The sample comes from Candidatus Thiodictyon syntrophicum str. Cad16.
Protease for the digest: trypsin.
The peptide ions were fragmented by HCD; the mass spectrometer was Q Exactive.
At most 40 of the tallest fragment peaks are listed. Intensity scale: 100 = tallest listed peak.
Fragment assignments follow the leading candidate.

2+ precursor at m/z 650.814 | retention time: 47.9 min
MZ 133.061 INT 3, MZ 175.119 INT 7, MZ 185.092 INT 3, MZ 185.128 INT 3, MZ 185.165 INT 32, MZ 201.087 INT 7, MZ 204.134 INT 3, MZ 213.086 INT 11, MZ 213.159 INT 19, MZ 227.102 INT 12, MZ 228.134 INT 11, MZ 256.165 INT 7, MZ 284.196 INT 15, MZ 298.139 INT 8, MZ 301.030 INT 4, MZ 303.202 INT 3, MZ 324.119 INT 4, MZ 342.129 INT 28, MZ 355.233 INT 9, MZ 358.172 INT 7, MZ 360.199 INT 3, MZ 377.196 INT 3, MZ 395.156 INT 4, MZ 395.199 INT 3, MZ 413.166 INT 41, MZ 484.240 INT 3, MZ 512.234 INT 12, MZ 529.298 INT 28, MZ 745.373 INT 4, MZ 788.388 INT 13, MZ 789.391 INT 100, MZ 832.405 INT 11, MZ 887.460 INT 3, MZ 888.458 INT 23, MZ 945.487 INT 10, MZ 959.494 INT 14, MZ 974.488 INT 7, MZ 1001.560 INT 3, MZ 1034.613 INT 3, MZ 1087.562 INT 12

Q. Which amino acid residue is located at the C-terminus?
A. Arginine, R.

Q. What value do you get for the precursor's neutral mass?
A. Using (m/z − 1.00728) × 2, the mass is 1299.613 Da.

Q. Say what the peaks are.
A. 175.119 [y1], 185.092 [a2], 201.087 [int EA], 213.086 [b2], 227.102 [int PE], 298.139 [int PEA], 324.119 [b3-H2O], 342.129 [b3], 377.196 [y3], 395.156 [b4-H2O], 395.199 [y7^2+], 413.166 [b4], 484.240 [a5], 512.234 [b5], 789.391 [y7], 888.458 [y8], 959.494 [y9]

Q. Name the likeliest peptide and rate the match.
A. DPEAVPVSEAMR (prob. 0.99)
Further peaks fit a co-eluting peptide: VIAALSTDPEVGK/2 at m/z 650.36, with 204.134 [y2], 213.159 [b2], 284.196 [b3], 303.202 [y3], 355.233 [b4], 529.298 [y5], 745.373 [y7], 832.405 [y8], 945.487 [y9], 1087.562 [y11]